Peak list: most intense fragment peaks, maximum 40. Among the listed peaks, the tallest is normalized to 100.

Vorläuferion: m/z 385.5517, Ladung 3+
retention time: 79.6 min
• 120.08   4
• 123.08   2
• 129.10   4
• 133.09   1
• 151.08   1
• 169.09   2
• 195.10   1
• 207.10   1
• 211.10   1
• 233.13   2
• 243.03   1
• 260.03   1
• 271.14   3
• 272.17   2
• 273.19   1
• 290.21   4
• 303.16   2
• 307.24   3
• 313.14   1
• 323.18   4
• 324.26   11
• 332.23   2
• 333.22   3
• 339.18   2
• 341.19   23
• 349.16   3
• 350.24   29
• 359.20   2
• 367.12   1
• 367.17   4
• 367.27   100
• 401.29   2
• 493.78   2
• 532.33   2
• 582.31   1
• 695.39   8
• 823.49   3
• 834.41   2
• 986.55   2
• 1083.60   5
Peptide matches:
- APYKYMLRL: probable
PTMs: none; Monoisotopic mass: 1153.6318 Da; Precursor error: +1.3 ppm; Intensity explained: 10%; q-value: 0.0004; Order not shown by the fragments: L7-L9
Fragment ions:
• 120.08   4 unknown
• 123.08   2 unknown
• 129.10   4 unknown
• 133.09   1 unknown
• 151.08   1 unknown
• 169.09   2 unknown
• 195.10   1 unknown
• 207.10   1 unknown
• 211.10   1 unknown
• 233.13   2 unknown
• 243.03   1 unknown
• 260.03   1 unknown
• 271.14   3 unknown
• 272.17   2 unknown
• 273.19   1 unknown
• 290.21   4 unknown
• 303.16   2 b5-H2O++
• 307.24   3 unknown
• 313.14   1 unknown
• 323.18   4 unknown
• 324.26   11 unknown
• 332.23   2 unknown
• 333.22   3 unknown
• 339.18   2 unknown
• 341.19   23 unknown
• 349.16   3 unknown
• 350.24   29 unknown
• 359.20   2 unknown
• 367.12   1 unknown
• 367.17   4 unknown
• 367.27   100 unknown
• 401.29   2 y3
• 493.78   2 y7++
• 532.33   2 y4
• 582.31   1 unknown
• 695.39   8 y5
• 823.49   3 y6
• 834.41   2 unknown
• 986.55   2 y7
• 1083.60   5 y8

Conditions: Organism of origin: Homo sapiens. The sample: material: primary tumor tissue (colon); clinical group: colorectal adenocarcinoma; extract: HLA class I peptides (W6/32 immunoprecipitation). Prep note: protease digestion skipped. Run on Orbitrap Ascend.